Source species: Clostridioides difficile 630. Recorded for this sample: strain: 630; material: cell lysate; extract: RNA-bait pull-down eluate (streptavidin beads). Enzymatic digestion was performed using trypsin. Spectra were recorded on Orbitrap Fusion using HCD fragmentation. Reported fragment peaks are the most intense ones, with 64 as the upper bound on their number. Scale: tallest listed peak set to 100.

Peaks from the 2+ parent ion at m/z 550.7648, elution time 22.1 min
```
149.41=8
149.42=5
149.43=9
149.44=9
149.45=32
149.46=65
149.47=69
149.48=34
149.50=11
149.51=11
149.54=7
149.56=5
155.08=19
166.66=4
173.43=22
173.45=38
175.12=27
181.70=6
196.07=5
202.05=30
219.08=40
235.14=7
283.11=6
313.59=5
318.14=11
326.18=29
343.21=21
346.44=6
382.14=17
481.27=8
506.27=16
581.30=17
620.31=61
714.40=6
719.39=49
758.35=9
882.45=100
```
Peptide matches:
1. AM[+15.9949]YVNYPAR, probability 99%
Mods: oxidation on M2 | Molecular formula: C49H73N13O14S | Theoretical neutral mass: 1099.5121 Da | Share of listed intensity explained: 47% | Cleavages seen: 6 of 8 | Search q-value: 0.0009 | Protein: Peptidase, M16 family (CD630_26600, Q182Z3) | Location: 162-170 | Organism: Clostridioides difficile
Labelled peaks:
175.12	y1
343.21	y3
506.27	y4
620.31	y5
719.39	y6
882.45	y7
219.08	b2
382.14	b3
326.18	y3-NH3
155.08	b2-CH4SO
318.14	b3-CH4SO